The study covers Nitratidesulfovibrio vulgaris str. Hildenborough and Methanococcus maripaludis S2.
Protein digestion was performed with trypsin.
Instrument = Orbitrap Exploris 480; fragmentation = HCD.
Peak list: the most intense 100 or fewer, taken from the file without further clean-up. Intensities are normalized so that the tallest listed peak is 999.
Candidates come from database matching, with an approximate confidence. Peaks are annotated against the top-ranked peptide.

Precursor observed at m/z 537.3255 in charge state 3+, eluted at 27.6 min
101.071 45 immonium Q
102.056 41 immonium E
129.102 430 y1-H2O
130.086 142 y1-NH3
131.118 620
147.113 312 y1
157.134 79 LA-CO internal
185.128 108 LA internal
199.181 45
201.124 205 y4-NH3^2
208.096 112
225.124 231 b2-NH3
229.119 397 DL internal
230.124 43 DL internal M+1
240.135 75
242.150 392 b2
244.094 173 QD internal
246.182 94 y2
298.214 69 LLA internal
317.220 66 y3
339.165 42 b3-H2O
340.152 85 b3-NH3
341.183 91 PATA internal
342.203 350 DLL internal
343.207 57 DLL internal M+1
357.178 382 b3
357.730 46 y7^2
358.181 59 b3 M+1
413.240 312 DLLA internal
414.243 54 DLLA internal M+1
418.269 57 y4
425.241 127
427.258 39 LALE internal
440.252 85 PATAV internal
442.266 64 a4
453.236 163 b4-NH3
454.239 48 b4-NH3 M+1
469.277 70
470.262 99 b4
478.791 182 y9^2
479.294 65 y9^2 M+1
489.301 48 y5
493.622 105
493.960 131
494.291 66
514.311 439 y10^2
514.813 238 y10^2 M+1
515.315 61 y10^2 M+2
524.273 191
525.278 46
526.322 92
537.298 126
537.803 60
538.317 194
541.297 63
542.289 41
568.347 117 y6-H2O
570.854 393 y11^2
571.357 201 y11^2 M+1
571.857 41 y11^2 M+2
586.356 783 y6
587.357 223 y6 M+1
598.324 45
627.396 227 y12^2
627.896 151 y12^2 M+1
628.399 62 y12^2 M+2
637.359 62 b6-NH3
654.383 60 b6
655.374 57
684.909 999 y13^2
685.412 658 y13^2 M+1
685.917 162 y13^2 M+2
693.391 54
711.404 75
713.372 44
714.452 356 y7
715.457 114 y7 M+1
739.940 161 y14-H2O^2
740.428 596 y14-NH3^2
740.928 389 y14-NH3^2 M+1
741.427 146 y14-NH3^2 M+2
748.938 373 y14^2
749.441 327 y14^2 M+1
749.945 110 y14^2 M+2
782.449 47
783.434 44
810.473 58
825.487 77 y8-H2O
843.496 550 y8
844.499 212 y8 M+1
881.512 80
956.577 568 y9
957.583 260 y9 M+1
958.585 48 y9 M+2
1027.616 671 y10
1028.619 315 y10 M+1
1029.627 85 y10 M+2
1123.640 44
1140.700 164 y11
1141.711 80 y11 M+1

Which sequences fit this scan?
LQDLLALEKPATAVK
Posterior probability: 0.99

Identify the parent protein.
Conserved hypothetical archaeal protein (MMP1637, Q6LWR9, Methanococcus maripaludis), residues 13 to 27.

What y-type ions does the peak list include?
y1, y2, y3, y4, y5, y6, y7, y8, y9, y10, y11, y12, y13 and y14.